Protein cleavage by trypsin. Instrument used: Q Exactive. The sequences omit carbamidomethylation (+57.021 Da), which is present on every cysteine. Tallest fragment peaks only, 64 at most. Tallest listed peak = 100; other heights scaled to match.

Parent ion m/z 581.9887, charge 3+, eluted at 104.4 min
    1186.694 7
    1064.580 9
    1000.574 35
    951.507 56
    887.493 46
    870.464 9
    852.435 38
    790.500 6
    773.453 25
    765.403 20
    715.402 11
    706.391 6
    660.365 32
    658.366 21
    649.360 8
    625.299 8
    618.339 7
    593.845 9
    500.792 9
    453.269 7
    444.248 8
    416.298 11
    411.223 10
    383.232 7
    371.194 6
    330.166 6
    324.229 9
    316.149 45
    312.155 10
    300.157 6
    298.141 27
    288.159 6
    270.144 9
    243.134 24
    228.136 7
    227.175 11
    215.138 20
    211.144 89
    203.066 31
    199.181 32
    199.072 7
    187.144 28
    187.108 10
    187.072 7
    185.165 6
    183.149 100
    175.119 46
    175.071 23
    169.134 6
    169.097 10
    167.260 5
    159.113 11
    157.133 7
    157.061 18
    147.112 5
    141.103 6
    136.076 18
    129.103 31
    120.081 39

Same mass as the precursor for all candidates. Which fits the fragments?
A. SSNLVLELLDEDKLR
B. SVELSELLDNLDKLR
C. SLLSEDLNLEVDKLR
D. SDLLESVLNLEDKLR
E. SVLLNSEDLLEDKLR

Answer: D
Series b and y, matched ions: 4 for A, 5 for B, 2 for C, 13 for D and 5 for E.

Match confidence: 99%
What each peak is: 175.07 (a2), 175.12 (y1), 203.07 (b2), 288.16 (a3), 298.14 (b3-H2O), 312.16 (int LES-H2O), 316.15 (b3), 330.17 (int LES), 411.22 (b4-H2O), 416.30 (y3), 444.25 (y7++), 500.79 (y8++), 593.85 (y10++), 649.36 (y11-H2O++), 658.37 (y11++), 660.37 (y5), 706.39 (y12-NH3++), 773.45 (y6), 870.46 (y7-NH3), 887.49 (y7), 1000.57 (y8), 1186.69 (y10)